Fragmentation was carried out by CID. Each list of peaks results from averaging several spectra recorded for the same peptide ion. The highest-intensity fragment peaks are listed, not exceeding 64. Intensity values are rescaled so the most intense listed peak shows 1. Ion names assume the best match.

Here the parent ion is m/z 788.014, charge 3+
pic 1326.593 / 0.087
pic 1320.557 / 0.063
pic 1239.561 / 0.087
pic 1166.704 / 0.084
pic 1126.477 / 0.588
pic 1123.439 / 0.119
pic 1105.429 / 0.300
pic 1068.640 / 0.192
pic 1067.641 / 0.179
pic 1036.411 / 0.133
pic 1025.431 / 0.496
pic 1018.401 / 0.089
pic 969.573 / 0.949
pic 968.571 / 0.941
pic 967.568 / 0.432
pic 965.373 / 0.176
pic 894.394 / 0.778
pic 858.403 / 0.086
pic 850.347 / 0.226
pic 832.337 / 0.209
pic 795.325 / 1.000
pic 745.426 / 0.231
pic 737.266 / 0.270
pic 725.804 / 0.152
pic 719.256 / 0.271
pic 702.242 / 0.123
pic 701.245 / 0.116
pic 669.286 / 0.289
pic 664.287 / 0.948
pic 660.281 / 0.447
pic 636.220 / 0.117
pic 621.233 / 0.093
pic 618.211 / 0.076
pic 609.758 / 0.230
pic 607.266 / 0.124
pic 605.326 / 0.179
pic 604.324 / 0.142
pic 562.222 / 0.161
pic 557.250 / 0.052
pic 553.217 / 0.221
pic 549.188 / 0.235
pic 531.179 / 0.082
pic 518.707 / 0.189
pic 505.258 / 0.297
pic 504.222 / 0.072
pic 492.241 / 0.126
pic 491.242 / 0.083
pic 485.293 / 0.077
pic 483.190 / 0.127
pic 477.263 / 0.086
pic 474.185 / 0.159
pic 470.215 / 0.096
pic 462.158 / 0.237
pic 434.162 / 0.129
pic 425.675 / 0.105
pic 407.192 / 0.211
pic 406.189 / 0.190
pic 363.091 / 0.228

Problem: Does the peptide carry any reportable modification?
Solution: Yes, as follows: carbamidomethylation on C1.

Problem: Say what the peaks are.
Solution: 492.241 is y4, 607.266 is y5, 664.287 is y6, 795.325 is y7, 894.394 is y8, 1025.431 is y9, 1126.477 is y10, 1239.561 is y11, 1326.593 is y12, 363.091 is b3, 462.158 is b4, 549.188 is b5, 636.220 is b6, 737.266 is b7, 850.347 is b8, 965.373 is b9, 1036.411 is b10, 1123.439 is b11, 531.179 is b5-H2O, 618.211 is b6-H2O, 719.256 is b7-H2O, 832.337 is b8-H2O, 1018.401 is b10-H2O, 1105.429 is b11-H2O, 434.162 is a4

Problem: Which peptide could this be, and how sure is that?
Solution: C[+57.0215]SDVSSTIDASLTMVMGDDMVK, 0.99

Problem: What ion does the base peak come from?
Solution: m/z: 795.325 | Ion: y7 | Description: the last 7 residues (MGDDMVK), charge 1+

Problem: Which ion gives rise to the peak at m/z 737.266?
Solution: The ion observed at m/z 737.266 is b7. It represents the first 7 residues (CSDVSST), charge 1+.

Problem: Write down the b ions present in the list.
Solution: b3, b4, b5, b6, b7, b8, b9, b10 and b11.

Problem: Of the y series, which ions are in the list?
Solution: y4, y5, y6, y7, y8, y9, y10, y11 and y12.